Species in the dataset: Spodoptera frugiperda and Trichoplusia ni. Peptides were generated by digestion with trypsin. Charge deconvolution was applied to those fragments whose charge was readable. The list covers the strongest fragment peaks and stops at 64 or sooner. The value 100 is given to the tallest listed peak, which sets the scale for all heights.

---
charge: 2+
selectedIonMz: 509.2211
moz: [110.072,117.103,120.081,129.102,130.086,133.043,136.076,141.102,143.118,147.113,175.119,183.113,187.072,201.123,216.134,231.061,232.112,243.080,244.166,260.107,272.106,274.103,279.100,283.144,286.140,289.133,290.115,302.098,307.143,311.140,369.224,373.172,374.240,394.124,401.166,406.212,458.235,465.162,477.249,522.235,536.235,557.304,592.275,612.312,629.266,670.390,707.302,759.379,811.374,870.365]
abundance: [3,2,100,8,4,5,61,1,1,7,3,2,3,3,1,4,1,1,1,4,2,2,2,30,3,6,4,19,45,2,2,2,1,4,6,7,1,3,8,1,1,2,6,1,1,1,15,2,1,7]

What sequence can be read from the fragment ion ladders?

The neutral mass of the precursor (m/z 509.2211, 2+) is 1016.428 Da.

We read the y series from the C-terminus, starting from water plus a proton (19.018):
y1 147.113: +128.095 = K
y2 307.143: +160.030 = C(+57.02)
y3 406.212: +99.069 = V
y4 477.249: +71.037 = A
y5 592.275: +115.026 = D
y6 707.302: +115.027 = D
y7 870.365: +163.063 = Y
Final y -> MH+: 147.07 = F

Matched to FYDDAVC[+57.0215]K, 1016.427 Da calc.

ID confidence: very strong
Peak identities:
* 147.113 = y1
* 307.143 = y2
* 406.212 = y3
* 477.249 = y4
* 592.275 = y5
* 707.302 = y6
* 870.365 = y7
* 311.140 = b2
* 129.102 = y1-H2O
* 130.086 = y1-NH3
* 289.133 = y2-H2O
* 290.115 = y2-NH3
* 283.144 = a2
* 187.072 = int DA
* 231.061 = int DD
* 232.112 = int VC[+57.0215]-CO
* 260.107 = int VC[+57.0215]
* 286.140 = int DAV
* 302.098 = int DDA
* 394.124 = int YDD
* 401.166 = int DDAV
* 465.162 = int YDDA
* 120.081 = F immonium
* 133.043 = C(cam) immonium
* 136.076 = Y immonium